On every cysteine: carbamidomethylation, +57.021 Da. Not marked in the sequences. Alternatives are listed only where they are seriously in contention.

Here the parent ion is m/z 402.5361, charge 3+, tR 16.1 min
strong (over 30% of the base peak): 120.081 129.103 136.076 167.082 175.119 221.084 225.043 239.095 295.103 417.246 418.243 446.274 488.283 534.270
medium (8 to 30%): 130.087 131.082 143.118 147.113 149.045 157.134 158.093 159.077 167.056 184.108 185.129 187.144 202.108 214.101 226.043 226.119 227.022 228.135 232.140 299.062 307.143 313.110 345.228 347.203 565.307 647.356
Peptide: QMAADN[Deamidated]KTLGR
Certainty: uncertain
Also possible: Q[Deamidated]MAADNKTLGR (outside chance)
Ion assignments (best match): 158.093 y1-NH3, 175.119 y1, 232.140 y2, 345.228 y3, 446.274 y4

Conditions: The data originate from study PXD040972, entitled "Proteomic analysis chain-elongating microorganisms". The sample: organism: Clostridium kluyveri-dominated enrichment culture; material: cell pellet; medium: mineral medium. Proteins were digested with trypsin. Instrument: Q Exactive, HCD.